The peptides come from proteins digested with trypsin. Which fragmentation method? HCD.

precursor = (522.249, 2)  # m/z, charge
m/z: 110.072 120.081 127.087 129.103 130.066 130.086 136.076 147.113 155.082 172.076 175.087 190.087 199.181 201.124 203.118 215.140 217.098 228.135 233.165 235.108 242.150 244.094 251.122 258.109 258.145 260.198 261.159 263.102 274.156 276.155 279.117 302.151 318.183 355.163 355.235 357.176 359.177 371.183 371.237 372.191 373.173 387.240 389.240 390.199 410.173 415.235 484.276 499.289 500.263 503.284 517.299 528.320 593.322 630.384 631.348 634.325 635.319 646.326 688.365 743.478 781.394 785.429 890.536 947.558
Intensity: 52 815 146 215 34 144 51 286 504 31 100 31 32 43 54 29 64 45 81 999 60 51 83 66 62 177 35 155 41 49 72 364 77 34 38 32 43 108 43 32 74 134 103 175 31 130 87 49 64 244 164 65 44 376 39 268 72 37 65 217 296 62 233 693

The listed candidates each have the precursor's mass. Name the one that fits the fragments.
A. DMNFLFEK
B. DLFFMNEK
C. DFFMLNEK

Option C: DFFMLNEK. Number of matched b and y ions: 2 for A, 3 for B and 8 for C.

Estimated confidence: secure
Fragment assignments: 120.081 = Imm-F; 129.103 = y1-H2O+; 130.086 = y1-NH3+; 147.113 = y1+; 235.108 = a2+; 258.145 = y2-H2O+; 263.102 = b2+; 276.155 = y2+; 357.176 = internal LNE; 359.177 = internal MLN; 372.191 = y3-H2O+; 373.173 = y3-NH3+; 390.199 = y3+; 410.173 = b3+; 503.284 = y4+; 634.325 = y5+; 781.394 = y6+